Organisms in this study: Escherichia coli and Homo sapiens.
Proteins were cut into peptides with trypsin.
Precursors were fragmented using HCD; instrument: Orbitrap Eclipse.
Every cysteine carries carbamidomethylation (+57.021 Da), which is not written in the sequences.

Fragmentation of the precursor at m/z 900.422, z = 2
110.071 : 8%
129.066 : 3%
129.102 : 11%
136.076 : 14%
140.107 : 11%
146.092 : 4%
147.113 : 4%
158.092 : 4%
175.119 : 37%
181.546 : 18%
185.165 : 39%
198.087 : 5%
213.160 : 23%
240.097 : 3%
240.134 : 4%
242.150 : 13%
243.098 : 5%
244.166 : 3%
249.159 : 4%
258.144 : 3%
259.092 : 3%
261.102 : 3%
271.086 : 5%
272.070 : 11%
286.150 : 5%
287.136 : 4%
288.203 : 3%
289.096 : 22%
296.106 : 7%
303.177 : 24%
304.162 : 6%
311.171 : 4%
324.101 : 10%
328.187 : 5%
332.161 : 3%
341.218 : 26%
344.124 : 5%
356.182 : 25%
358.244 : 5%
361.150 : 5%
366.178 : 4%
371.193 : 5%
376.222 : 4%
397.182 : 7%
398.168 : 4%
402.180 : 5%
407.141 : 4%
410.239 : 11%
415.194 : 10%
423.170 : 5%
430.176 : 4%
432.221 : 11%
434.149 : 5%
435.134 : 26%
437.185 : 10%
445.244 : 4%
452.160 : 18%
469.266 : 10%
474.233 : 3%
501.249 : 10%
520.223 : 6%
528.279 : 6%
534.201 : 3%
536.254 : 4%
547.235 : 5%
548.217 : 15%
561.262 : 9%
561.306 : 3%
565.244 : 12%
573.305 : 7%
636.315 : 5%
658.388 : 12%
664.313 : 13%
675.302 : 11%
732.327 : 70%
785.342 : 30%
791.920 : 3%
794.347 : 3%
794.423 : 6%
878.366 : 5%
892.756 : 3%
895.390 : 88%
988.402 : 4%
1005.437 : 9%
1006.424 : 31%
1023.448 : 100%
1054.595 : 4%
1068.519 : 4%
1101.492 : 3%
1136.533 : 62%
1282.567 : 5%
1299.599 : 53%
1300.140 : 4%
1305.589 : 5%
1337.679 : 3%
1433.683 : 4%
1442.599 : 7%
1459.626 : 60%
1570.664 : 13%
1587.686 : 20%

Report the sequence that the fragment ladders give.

For precursor m/z 900.422 and charge 2+: neutral mass 1798.829 Da.

y series, read from the C-terminus, beginning at water plus a proton (19.018):
y1 175.119: +156.101 = R
y2 303.177: +128.058 = Q
y3 432.221: +129.044 = E
y4 561.262: +129.041 = E
y5 675.302: +114.040 = N
y6 732.327: +57.025 = G
y7 895.390: +163.063 = Y
y8 1023.448: +128.058 = Q
y9 1136.533: +113.085 = L/I
y10 1299.599: +163.066 = Y
y11 1459.626: +160.027 = C(+57.02)
y12 1587.686: +128.060 = Q
How far from the last y ion to MH+? 212.15 = possibly L/I + V (order not shown)

In the b series, reading runs from the N-terminus and begins at a proton (1.007):
b2 213.160: +212.153 = possibly L/I + V (order not shown)
b3 341.218: +128.058 = Q
b4 501.249: +160.031 = C(+57.02)
b5 664.313: +163.064 = Y
b 1068.519: +404.206 = a gap of unknown composition

Combined: {212.153}QCYLQYGNEEQR. These steps give only the mass of each gap. L stands for leucine or isoleucine, which have the same mass.

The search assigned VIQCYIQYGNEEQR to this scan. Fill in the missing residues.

The gap of 212.153 is VI, calculated 212.152.
The peptide's calculated mass is 1798.831 Da.

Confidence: 99%
Explained peaks:
- 175.119: y1
- 303.177: y2
- 432.221: y3
- 561.262: y4
- 675.302: y5
- 732.327: y6
- 895.390: y7
- 1023.448: y8
- 1136.533: y9
- 1299.599: y10
- 1459.626: y11
- 1587.686: y12
- 794.347: y12(2+)
- 213.160: b2
- 341.218: b3
- 501.249: b4
- 664.313: b5
- 1068.519: b8
- 158.092: y1-17
- 286.150: y2-17
- 415.194: y3-17
- 878.366: y7-17
- 1005.437: y8-18
- 1006.424: y8-17
- 1282.567: y10-17
- 1442.599: y11-17
- 1570.664: y12-17
- 785.342: y12-18(2+)
- 185.165: a2
- 636.315: a5
- 242.150: internal IQ
- 259.092: internal EE
- 261.102: internal QC-28
- 289.096: internal QC
- 296.106: internal CY-28
- 324.101: internal CY
- 402.180: internal IQC
- 437.185: internal CYI
- 452.160: internal QCY
- 565.244: internal IQCY
- 136.076: Imm-Y